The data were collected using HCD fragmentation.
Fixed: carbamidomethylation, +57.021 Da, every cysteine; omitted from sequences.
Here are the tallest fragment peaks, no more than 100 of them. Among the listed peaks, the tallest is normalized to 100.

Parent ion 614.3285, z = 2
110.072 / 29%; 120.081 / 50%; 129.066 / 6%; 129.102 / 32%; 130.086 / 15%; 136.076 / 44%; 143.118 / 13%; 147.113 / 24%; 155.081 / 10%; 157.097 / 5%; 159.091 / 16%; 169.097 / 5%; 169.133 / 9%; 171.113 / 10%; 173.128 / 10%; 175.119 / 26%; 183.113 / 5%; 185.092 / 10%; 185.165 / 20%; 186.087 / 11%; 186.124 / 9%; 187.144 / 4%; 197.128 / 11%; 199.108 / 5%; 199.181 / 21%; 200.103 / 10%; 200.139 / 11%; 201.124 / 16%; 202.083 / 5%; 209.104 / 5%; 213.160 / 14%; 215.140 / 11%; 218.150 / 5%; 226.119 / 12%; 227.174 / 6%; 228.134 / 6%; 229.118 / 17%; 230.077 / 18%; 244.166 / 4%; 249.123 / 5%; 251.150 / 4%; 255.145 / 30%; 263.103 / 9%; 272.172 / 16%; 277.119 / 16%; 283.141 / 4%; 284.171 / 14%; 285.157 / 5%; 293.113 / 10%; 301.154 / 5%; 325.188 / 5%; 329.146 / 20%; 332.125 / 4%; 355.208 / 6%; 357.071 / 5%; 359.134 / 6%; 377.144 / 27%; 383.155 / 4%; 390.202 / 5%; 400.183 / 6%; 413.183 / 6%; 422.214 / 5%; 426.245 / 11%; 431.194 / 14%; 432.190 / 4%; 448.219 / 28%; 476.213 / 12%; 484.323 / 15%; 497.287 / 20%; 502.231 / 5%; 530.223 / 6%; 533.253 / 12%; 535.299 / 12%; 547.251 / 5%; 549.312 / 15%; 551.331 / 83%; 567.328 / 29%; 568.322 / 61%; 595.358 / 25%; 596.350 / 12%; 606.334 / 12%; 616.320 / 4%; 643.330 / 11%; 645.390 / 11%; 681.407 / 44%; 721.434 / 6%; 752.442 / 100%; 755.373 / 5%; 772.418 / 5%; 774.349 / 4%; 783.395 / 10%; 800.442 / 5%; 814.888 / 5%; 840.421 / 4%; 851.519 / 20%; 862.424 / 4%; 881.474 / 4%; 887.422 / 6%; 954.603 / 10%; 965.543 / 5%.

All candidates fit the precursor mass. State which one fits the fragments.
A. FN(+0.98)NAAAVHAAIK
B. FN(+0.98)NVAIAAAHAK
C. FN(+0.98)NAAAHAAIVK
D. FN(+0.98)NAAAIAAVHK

Choice B, FN(+0.98)NVAIAAAHAK. For the b and y ions, the match counts are 5 for A, 14 for B, 5 for C and 6 for D.

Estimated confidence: 0.99
Fragment ions: y8 752.442, y6 568.322, immonium F 120.081, y7 681.407, y1-H2O 129.102, immonium H 110.072, a4 448.219, b3 377.144, y1 147.113, int(N(+0.98)NV) 329.146, y9 851.519, y5 497.287, y2-NH3 201.124, y1-NH3 130.086, b4 476.213, y4 426.245, y2-H2O 200.139, b2 263.103, y3 355.208, int(N(+0.98)NVA) 400.183, b5-NH3 530.223, b3-H2O 359.134, b5 547.251, y10 965.543, int(NVA) 285.157, y2 218.150